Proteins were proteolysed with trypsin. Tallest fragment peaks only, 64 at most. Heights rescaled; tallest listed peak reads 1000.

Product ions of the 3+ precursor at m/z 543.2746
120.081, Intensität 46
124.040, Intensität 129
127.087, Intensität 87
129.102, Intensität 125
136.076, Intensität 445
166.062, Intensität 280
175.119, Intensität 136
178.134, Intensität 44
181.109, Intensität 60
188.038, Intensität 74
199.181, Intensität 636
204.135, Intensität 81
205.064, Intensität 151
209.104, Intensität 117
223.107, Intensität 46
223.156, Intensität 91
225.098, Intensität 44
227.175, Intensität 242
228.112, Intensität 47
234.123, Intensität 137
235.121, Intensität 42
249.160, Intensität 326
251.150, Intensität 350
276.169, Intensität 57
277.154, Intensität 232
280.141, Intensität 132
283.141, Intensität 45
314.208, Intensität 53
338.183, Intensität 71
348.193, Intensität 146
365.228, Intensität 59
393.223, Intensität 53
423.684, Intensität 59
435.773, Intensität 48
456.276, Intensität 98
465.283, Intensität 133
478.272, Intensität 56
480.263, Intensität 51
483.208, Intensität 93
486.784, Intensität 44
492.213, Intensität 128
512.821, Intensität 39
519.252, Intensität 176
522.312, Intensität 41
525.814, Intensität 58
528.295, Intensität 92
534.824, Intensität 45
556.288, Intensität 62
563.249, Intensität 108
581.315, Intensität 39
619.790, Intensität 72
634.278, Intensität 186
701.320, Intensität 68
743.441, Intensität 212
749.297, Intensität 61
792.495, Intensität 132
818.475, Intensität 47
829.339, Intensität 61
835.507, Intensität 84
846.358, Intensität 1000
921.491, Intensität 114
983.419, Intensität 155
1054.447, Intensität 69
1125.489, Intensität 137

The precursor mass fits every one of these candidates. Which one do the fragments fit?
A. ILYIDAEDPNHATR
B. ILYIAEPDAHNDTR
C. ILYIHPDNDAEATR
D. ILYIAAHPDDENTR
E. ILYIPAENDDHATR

D fits best.

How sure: 99%
Fragment matches:
136.076,immonium Y
175.119,y1
181.109,internal AH-CO
199.181,a2
209.104,internal AH
227.175,b2
235.121,internal HP
249.160,internal LY-CO
276.169,y2
277.154,internal LY
280.141,internal AAH
348.193,internal YIA
393.223,internal IAAH
423.684,y7^2
483.208,y8-H2O^2
492.213,y8^2
519.252,y4
563.249,y10^2
619.790,y11^2
634.278,y5
701.320,y12^2
749.297,y6
829.339,y7-NH3
846.358,y7
983.419,y8
1054.447,y9
1125.489,y10